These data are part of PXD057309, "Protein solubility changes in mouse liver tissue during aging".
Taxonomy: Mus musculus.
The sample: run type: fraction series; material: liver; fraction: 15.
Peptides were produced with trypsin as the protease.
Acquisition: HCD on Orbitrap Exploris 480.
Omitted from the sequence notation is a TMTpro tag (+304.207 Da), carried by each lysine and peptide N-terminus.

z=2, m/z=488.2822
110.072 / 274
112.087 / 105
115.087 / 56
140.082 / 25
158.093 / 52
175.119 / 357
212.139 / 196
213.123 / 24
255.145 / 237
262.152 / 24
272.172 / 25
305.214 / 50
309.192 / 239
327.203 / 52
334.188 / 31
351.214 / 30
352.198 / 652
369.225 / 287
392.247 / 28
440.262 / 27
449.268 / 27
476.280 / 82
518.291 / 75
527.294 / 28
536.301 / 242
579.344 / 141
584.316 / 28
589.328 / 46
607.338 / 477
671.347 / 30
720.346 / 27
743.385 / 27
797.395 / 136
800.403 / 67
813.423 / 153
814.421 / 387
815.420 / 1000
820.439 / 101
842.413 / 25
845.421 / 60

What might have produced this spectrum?
SGSAPPR, probability 0.99

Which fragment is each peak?
175.12 → y1 +R
272.17 → y2 +P
369.23 → y3 +P
440.26 → y4 +A
527.29 → y5 +S
584.32 → y6 +G
392.25 → b1 +S
449.27 → b2 +G
536.30 → b3 +S
607.34 → b4 +A
158.09 → y1-NH3
255.15 → y2-NH3
351.21 → y3-H2O
352.20 → y3-NH3
518.29 → b3-H2O
589.33 → b4-H2O
579.34 → a4
112.09 → immonium R-NH3
305.21 → cleaved tag

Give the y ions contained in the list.
y1, y2, y3, y4, y5 and y6.

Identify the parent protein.
Solute carrier family 2, facilitated glucose transporter member 2 (Slc2a2, P14246), residues 502 to 508.